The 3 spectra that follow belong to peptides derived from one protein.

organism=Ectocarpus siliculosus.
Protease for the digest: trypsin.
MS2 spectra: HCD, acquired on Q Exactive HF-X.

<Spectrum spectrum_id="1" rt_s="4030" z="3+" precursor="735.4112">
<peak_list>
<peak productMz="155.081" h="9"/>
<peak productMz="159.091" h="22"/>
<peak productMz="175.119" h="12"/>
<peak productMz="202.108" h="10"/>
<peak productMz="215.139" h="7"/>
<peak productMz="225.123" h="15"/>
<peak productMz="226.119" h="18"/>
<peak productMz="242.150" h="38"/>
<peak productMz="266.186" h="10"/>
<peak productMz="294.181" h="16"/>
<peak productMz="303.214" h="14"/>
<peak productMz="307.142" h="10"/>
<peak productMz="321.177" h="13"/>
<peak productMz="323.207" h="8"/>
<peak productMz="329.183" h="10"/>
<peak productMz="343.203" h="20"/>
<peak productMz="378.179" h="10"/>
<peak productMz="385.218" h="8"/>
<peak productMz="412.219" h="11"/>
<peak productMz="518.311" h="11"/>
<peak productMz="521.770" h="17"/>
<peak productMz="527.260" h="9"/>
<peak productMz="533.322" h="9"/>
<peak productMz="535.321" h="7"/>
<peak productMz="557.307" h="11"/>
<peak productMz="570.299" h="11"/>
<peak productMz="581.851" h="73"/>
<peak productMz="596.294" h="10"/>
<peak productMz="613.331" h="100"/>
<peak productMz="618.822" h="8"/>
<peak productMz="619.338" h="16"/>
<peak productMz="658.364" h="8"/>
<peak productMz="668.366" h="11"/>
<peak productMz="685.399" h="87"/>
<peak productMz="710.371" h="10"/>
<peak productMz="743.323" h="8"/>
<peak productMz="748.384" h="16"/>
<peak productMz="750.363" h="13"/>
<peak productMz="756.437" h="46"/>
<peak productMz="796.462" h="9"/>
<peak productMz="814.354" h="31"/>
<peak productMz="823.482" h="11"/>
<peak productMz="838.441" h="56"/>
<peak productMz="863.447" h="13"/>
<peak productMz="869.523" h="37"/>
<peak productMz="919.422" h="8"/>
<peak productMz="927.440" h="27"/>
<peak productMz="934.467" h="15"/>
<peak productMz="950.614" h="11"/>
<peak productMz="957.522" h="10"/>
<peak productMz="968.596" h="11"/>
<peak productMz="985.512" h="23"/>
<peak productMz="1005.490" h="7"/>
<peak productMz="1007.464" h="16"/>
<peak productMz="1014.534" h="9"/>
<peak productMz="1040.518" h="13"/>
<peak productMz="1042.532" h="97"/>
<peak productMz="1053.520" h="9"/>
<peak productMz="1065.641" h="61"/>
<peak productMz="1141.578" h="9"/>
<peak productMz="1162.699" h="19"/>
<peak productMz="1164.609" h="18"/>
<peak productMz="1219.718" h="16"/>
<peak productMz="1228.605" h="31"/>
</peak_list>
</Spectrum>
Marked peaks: 613.331 [b5], 1042.532 [b9], 685.399 [y6], 581.851 [y11++], 1065.641 [y10], 838.441 [b7], 756.437 [y7], 869.523 [y8], 985.512 [b8], 343.203 [y6++], 1162.699 [y11], 226.119 [internal-PQ], 521.770 [b9++], 1219.718 [y12], 294.181 [internal-PPV], 303.214 [y2], 968.596 [y9], 570.299 [b10++], 957.522 [a8], 527.260 [internal-PQFGP], 155.081 [internal-GP], 533.322 [y10++], 1014.534 [a9], 618.822 [b11++], 385.218 [b3]
Peptide candidates:
- RLDLDPQFGPPVLAPAVDRK	0.99
Likely also present: LQSTLIAM[+15.9949]FAAC[+57.0215]K [z=2] - 242.150 [b2], 307.142 [y2], 329.183 [b3], 378.179 [y3], 743.323 [y6], 814.354 [y7], 927.440 [y8], 1141.578 [y10], 1228.605 [y11]

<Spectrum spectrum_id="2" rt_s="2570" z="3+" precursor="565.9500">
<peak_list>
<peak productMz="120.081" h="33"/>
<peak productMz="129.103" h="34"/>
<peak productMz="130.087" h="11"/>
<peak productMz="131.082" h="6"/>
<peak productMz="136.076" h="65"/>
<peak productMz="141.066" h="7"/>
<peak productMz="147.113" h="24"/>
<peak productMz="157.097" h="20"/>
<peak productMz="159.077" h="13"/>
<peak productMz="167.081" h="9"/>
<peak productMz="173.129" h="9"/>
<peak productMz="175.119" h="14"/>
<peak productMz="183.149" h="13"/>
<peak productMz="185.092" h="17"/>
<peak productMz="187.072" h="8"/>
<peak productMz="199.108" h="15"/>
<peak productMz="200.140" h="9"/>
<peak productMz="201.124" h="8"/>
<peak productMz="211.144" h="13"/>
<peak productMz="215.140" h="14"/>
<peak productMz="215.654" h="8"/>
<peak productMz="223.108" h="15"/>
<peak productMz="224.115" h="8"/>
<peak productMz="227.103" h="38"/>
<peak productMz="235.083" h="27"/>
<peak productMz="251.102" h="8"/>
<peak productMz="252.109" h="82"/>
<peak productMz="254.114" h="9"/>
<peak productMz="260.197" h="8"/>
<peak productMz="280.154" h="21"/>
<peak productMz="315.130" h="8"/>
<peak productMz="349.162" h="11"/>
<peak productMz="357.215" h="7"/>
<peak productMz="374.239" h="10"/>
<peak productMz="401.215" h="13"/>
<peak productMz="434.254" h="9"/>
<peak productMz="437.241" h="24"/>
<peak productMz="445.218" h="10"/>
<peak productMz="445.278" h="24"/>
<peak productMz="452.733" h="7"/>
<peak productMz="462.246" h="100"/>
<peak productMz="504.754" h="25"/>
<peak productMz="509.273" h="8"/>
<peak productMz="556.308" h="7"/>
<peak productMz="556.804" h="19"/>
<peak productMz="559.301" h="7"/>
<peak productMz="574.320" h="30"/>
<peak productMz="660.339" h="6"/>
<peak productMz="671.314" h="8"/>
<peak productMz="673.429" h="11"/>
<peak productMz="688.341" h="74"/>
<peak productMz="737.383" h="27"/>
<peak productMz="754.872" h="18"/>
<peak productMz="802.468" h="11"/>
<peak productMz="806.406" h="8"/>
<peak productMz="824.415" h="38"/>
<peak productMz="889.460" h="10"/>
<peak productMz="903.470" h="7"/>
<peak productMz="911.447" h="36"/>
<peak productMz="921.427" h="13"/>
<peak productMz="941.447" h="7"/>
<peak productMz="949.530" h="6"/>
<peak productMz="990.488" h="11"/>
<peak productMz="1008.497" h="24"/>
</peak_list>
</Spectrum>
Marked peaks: 462.246 [b4], 252.109 [b2], 688.341 [b6], 136.076 [imm(Y)], 227.103 [internal-PE], 824.415 [y7], 911.447 [y8], 129.103 [y1-H2O], 574.320 [y5], 235.083 [b2-NH3], 737.383 [y6], 504.754 [y9++], 147.113 [y1], 437.241 [internal-PLPE], 445.278 [y4], 1008.497 [y9], 280.154 [b5++], 157.097 [internal-PS-CO], 185.092 [internal-PS], 199.108 [internal-PE-CO], 223.108 [internal-SY-CO], 183.149 [internal-PL-CO], 211.144 [internal-PL], 130.087 [y1-NH3], 990.488 [y9-H2O], 349.162 [b3], 374.239 [y3], 445.218 [b4-NH3], 167.081 [internal-PS-H2O], 434.254 [a4], 806.406 [y7-H2O], 224.115 [a2], 260.197 [y2], 671.314 [b6-NH3], 315.130 [internal-EAN], 251.102 [internal-SY], 941.447 [b9-H2O], 556.308 [y5-H2O], 357.215 [y3-NH3], 559.301 [b5]
Peptide candidates:
- NHPLPEPSSYEANLK	0.99

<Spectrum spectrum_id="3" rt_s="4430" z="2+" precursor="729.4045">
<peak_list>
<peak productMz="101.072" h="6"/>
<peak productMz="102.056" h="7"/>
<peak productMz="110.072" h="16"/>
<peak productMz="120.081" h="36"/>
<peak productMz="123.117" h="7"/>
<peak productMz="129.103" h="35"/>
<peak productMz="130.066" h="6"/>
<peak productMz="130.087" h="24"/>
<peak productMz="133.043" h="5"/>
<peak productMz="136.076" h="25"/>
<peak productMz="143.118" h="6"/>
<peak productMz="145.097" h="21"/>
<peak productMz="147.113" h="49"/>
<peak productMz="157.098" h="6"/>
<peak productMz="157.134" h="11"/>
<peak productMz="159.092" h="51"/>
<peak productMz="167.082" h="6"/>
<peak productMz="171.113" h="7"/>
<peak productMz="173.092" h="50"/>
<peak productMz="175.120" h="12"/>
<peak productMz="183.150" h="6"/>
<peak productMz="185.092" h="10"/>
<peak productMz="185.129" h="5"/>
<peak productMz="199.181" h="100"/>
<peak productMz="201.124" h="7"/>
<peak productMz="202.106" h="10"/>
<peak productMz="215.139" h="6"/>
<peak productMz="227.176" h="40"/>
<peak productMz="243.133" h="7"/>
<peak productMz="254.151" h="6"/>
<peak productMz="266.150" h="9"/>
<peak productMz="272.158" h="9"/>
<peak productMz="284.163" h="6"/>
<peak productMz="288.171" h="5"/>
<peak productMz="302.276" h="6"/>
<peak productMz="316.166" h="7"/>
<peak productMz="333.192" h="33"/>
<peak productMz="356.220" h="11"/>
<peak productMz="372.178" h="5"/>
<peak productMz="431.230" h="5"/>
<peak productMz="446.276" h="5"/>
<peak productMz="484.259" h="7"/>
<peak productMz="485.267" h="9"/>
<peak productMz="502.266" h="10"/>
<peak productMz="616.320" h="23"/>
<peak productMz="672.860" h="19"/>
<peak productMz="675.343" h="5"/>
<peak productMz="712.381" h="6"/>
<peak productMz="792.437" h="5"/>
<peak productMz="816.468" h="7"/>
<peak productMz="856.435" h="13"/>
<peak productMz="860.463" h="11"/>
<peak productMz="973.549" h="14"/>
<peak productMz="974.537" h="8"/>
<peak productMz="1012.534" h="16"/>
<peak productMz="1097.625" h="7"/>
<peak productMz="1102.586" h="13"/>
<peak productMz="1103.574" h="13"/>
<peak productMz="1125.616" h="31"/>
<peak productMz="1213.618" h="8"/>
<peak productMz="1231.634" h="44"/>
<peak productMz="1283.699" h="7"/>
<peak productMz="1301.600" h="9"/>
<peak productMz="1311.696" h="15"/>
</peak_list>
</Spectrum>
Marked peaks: 199.181 [a2], 159.092 [imm(W)], 147.113 [y1], 1231.634 [y9], 227.176 [b2], 129.103 [y1-H2O], 333.192 [y2], 1125.616 [b9], 130.087 [y1-NH3], 616.320 [y9++], 672.860 [y10++], 1012.534 [b8], 1311.696 [b10], 973.549 [y7], 1102.586 [y8], 860.463 [y6], 356.220 [b3], 485.267 [b4], 1213.618 [y9-H2O], 243.133 [internal-IE], 1097.625 [a9], 316.166 [y2-NH3], 102.056 [imm(E)], 1283.699 [a10], 215.139 [internal-IE-CO], 446.276 [y3], 372.178 [internal-IEE]
Peptide candidates:
- LIEELERELWK	0.99

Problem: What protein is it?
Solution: Glutaredoxin 2 (Esi_0256_0009, D7FTR2).

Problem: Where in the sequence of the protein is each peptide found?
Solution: RLDLDPQFGPPVLAPAVDRK (90-109), NHPLPEPSSYEANLK (150-164), LIEELERELWK (169-179).

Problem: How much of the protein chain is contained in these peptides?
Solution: 46 of the 243 residues, or 19%.